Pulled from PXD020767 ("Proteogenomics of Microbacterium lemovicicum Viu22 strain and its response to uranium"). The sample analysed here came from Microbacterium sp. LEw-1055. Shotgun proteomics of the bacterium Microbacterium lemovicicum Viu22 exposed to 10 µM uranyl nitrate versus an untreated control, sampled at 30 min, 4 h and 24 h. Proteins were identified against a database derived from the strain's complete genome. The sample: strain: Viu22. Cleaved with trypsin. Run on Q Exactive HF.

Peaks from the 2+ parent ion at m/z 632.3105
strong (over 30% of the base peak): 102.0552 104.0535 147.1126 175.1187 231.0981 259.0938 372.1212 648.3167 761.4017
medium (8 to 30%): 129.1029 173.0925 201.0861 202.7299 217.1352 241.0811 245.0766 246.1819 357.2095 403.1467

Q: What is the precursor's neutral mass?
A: Neutral mass: 1262.606 Da; formula: (m/z − 1.00728) × 2.

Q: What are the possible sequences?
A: {"EEMLLSADEVK": "confident"}

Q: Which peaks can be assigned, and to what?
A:
102.0552  a1
104.0535  imm(M)
129.1029  y1-H2O
147.1126  y1
231.0981  a2
241.0811  b2-H2O
245.0766  DE internal
246.1819  y2
259.0938  b2
357.2095  y3-H2O
372.1212  b3-H2O
403.1467  SADE internal
648.3167  y6
761.4017  y7

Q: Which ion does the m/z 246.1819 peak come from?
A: At m/z 246.1819: y2, corresponding to the last 2 residues (VK), charge 1+.